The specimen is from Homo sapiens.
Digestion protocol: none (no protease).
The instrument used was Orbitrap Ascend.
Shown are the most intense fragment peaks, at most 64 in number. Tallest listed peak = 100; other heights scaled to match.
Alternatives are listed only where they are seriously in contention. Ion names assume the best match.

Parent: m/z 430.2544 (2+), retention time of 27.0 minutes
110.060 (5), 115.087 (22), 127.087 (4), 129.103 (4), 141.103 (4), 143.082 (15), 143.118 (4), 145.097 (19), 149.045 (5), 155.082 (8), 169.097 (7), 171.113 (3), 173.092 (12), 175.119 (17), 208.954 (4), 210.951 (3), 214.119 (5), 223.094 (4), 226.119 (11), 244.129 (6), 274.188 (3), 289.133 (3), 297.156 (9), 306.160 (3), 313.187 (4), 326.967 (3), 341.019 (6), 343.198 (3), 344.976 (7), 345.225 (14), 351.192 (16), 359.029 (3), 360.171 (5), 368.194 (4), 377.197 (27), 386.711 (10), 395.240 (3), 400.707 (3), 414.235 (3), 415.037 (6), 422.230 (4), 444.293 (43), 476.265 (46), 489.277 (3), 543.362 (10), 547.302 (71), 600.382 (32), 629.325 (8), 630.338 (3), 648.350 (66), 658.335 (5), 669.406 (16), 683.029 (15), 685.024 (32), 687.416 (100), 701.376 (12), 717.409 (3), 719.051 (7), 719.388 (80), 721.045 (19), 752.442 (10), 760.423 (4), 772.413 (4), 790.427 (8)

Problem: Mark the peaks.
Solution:
y1: 175.119
y2: 274.188
y3: 345.225
y4: 444.293
y5: 543.362
y6: 600.382
y7: 687.416
b2: 173.092
y7-H2O: 669.406
b2-H2O: 155.082
a2: 145.097
int(SGV-H2O): 226.119
int(SGV): 244.129
int(SGVV): 343.198

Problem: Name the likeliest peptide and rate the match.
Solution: ATSGVVAVR
Chance of being right: 0.99

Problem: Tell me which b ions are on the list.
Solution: b2.